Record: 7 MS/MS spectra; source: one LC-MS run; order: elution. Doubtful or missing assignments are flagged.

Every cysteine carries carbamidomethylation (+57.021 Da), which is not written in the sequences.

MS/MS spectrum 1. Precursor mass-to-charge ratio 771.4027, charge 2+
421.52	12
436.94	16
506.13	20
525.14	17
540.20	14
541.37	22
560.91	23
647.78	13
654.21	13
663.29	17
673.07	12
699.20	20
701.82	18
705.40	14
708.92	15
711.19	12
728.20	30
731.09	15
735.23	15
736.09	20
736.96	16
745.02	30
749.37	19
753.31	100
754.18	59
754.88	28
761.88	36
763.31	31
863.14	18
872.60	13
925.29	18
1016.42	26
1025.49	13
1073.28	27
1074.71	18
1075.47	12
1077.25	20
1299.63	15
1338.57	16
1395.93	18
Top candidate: SRPIYITGESYAGK
Match probability: 98%
Not ruled out: -
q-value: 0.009
Identified fragments:
ion	m/z
y5	525.14
y6	654.21
y7	711.19
y9	925.29
y13^2	728.20
b12	1338.57
precursor-NH3^2	763.31

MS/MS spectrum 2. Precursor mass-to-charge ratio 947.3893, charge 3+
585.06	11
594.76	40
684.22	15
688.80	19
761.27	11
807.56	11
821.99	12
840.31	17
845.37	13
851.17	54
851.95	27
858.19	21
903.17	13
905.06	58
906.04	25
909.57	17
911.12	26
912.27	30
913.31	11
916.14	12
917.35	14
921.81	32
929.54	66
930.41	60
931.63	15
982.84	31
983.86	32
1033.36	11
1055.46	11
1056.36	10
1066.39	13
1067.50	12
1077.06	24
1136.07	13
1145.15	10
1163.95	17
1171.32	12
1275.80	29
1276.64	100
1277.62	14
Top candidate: ECPESSSVGVGGGGGGCYNCGQPGHFAR
Match probability: 60%
Not ruled out: -
Identified fragments:
ion	m/z
y6	684.22
y18^2	905.06
y20^2	982.84
y21^3	688.80
y26^3	851.17
b18-H2O^2	840.31

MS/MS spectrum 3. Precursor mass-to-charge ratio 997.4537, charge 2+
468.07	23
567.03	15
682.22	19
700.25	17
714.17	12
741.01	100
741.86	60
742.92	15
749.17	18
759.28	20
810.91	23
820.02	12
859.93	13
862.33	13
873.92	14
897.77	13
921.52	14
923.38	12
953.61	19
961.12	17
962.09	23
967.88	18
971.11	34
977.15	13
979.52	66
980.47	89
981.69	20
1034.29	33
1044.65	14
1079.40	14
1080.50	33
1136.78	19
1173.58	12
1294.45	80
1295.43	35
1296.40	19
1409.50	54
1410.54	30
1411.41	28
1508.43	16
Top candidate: EAGVEVDPYGDLNTETER
Match probability: 90%
Not ruled out: -
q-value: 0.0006
Identified fragments:
ion	m/z
y6	749.17
y7	862.33
y9	1034.29
y11	1294.45
y12	1409.50
y13	1508.43
y16^2	897.77
b7	700.25
y15-H2O^2	859.93
b5-H2O	468.07
b7-H2O	682.22
y11 M+1	1295.43
y12 M+1	1410.54

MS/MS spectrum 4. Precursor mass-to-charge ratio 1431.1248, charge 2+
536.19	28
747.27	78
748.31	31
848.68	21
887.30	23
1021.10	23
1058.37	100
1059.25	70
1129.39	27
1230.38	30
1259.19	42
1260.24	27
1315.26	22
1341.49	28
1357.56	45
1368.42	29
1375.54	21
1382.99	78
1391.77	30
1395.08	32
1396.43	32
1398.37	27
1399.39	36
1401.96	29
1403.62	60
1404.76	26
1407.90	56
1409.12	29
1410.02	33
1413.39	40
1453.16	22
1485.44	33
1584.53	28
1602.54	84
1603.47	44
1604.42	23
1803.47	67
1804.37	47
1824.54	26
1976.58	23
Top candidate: KPEDWDDEEDGEWTAPTIPNPEYK
Match probability: 90%
Not ruled out: -
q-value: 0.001
Identified fragments:
ion	m/z
y4	536.19
y6	747.27
y9	1058.37
y10	1129.39
y11	1230.38
y14	1602.54
b10	1259.19
b15	1803.47
y12-H2O	1398.37
y14-H2O	1584.53
y6 M+1	748.31
y9 M+1	1059.25
b10 M+1	1260.24
y14 M+1	1603.47
b15 M+1	1804.37

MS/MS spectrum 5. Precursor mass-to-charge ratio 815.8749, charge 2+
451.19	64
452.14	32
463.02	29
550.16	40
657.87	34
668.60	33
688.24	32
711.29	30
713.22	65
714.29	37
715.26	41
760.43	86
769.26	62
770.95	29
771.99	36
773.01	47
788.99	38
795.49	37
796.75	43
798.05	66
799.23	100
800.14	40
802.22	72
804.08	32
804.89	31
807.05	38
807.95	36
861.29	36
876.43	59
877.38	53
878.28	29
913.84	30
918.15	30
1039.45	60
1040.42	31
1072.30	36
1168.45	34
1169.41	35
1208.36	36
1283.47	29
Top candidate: SPYDEYYYVYLR
Match probability: 99%
Not ruled out: -
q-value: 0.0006
Identified fragments:
ion	m/z
y3	451.19
y4	550.16
y5	713.22
y6	876.43
y7	1039.45
y8	1168.45
y9	1283.47
b4	463.02
b7	918.15
precursor-H2O^2	807.05
y5 M+1	714.29
y7 M+1	1040.42

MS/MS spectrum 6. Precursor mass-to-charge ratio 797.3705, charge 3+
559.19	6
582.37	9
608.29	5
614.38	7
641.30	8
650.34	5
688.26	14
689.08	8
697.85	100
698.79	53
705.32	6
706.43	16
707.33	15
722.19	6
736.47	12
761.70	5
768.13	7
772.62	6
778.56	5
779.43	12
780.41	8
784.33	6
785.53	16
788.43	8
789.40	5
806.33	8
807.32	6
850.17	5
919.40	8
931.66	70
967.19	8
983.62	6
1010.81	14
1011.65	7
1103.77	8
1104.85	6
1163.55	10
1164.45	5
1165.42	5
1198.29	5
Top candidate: SPWSCLDDHEPFLTTADSAIK
Match probability: 90%
Not ruled out: -
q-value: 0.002
Identified fragments:
ion	m/z
y7	705.32
y8	806.33
y9	919.40
y11	1163.55
y11^2	582.37
y17^2	967.19
y18^2	1010.81
y19^2	1103.77
b10^2	614.38
b12^2	736.47
y7-NH3	688.26
y8-H2O	788.43
y13-H2O^2	706.43
y7-NH3 M+1	689.08
y11 M+1	1164.45

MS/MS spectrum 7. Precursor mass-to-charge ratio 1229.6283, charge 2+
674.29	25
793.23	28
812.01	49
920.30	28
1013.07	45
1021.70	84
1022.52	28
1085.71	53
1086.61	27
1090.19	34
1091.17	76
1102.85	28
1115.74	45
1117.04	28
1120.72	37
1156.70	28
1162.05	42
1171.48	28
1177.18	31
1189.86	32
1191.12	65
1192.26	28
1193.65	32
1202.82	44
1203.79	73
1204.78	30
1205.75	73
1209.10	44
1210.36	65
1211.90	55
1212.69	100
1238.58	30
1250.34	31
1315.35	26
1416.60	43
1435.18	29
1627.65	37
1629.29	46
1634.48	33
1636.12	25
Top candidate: QLVDVVGAMLQIAEAESLEEGTR
Match probability: 60%
Not ruled out: -
Identified fragments:
ion	m/z
y8	920.30
y10	1120.72
y22-H2O^2	1156.70

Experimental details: Untargeted LC-MS runs of samples labelled Opuntia (prickly pear cactus), in two groups coded E and EndoR that were acquired on different occasions. The digestion used trypsin. Tandem mass spectra were obtained by CID. MS2 resolution: low (0.5 m/z tolerance).